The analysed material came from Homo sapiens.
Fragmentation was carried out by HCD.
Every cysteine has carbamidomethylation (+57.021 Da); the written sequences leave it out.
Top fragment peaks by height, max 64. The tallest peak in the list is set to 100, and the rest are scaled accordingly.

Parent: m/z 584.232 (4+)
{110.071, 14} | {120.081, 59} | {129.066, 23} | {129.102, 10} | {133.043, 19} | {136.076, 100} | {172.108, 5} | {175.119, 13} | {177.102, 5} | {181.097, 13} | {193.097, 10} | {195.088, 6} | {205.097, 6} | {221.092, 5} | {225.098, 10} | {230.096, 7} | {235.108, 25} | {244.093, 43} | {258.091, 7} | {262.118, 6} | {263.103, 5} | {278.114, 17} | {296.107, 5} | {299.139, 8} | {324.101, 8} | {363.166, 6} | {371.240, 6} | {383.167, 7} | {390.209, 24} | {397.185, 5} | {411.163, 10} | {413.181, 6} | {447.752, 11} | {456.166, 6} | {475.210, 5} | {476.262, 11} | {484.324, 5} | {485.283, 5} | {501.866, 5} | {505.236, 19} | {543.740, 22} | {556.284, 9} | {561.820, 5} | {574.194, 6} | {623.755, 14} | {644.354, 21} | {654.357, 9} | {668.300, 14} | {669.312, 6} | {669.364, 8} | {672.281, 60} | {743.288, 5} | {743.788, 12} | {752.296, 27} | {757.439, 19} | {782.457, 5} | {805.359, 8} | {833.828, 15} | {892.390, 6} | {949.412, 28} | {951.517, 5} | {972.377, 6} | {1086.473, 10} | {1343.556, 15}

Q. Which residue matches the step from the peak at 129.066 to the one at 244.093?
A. The separation is 115.027, consistent with aspartate (D) at residue mass 115.027.

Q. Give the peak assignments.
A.
* 110.071 = imm H
* 120.081 = imm F
* 129.066 = b2
* 133.043 = imm C(cam)
* 136.076 = imm Y
* 175.119 = y1
* 177.102 = internal-FG-CO
* 193.097 = internal-GY-CO
* 195.088 = internal-HG
* 205.097 = internal-FG
* 221.092 = internal-GY
* 225.098 = internal-SH
* 230.096 = internal-CP-CO
* 235.108 = internal-DF-CO
* 244.093 = b3
* 258.091 = internal-CP
* 262.118 = internal-FGG
* 263.103 = internal-DF
* 278.114 = internal-GGY
* 296.107 = internal-YC-CO
* 324.101 = internal-YC
* 390.209 = y4
* 475.210 = y9++
* 501.866 = y13+++
* 505.236 = y5
* 543.740 = y10++
* 623.755 = y11++
* 668.300 = y6
* 672.281 = y12++
* 743.288 = y13-H2O++
* 743.788 = y13-NH3++
* 752.296 = y13++
* 805.359 = y7
* 892.390 = y8
* 949.412 = y9
* 972.377 = y17++
* 1086.473 = y10
* 1343.556 = y12

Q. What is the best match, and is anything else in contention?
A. AGDFGGYYCPCHGSHYDASGR - confident

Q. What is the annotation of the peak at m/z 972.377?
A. Assignment for m/z 972.377: y17++, i.e. the last 17 residues (GGYYCPCHGSHYDASGR), charge 2+.